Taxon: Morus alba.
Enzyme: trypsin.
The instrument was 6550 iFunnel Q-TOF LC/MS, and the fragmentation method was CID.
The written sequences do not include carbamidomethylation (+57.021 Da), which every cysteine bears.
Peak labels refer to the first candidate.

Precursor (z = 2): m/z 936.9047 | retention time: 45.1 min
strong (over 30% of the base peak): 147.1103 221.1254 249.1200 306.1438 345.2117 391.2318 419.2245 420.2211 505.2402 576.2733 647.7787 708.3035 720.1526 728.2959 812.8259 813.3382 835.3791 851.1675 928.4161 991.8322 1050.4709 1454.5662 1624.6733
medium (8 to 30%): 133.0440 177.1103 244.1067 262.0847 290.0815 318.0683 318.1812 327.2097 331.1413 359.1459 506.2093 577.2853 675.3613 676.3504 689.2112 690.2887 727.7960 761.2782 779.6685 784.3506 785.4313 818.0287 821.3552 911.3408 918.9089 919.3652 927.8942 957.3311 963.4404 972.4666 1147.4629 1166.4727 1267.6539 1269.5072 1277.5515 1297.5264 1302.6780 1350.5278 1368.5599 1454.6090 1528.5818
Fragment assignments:
  147.1103 y1
  345.2117 y3
  505.2402 y4
  576.2733 y5
  675.3613 y6
  835.3791 y7
  963.4404 y8
  1050.4709 y9
  647.7787 y11^2
  1454.5662 y12
  727.7960 y12^2
  1624.6733 y14
  812.8259 y14^2
  249.1200 b2
  306.1438 b3
  419.2245 b4
  708.3035 b6
  1297.5264 b11
  1368.5599 b12
  1528.5818 b13
  690.2887 b6-H2O
  1350.5278 b12-H2O
  221.1254 a2
  391.2318 a4
  927.8942 prec-H2O^2
  262.0847 int. CE-CO
  290.0815 int. CE
  318.1812 int. FGL
  331.1413 int. GLC
  133.0440 immonium C(cam)
Sequence: TFGLCEDSQCVACPTK
Posterior probability: 99%
PTMs: only the fixed ones
Formula: C76H121N21O28S3
Theoretical neutral mass: 1871.7852 Da
Precursor error: +5.1 ppm
Bond coverage: 13 of 15